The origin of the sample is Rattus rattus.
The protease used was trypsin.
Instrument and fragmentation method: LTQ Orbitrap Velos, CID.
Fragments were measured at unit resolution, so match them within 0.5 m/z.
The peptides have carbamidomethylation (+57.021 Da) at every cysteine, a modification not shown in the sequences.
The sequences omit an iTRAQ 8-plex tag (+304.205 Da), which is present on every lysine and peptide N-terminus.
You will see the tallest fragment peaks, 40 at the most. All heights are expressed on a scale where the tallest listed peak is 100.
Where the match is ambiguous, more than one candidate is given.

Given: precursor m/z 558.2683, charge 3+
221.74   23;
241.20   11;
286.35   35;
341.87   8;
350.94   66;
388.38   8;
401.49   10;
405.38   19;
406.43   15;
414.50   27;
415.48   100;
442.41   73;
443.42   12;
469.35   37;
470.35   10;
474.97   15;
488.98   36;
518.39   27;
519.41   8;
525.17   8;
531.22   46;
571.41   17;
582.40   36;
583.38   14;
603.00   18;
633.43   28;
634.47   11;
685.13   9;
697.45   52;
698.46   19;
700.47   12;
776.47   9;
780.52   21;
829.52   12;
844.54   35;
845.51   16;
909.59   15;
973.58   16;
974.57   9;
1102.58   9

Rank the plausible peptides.
HEEEFDLFM(+15.99)R
Match confidence: 99%

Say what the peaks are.
b1^2 = 221.74 | b2^2 = 286.35 | b3-18^2 = 341.87 | b3^2 = 350.94 | b4^2 = 415.48 | b1 = 442.41 | b1 13C = 443.42 | y3 = 469.35 | y3 13C = 470.35 | b5^2 = 488.98 | b2 = 571.41 | y4 = 582.40 | y4 13C = 583.38 | b7^2 = 603.00 | y5 = 697.45 | y5 13C = 698.46 | b3 = 700.47 | b4 = 829.52 | y6 = 844.54 | y6 13C = 845.51 | y7 = 973.58 | y7 13C = 974.57 | y8 = 1102.58

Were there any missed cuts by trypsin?
Missed cleavages: none.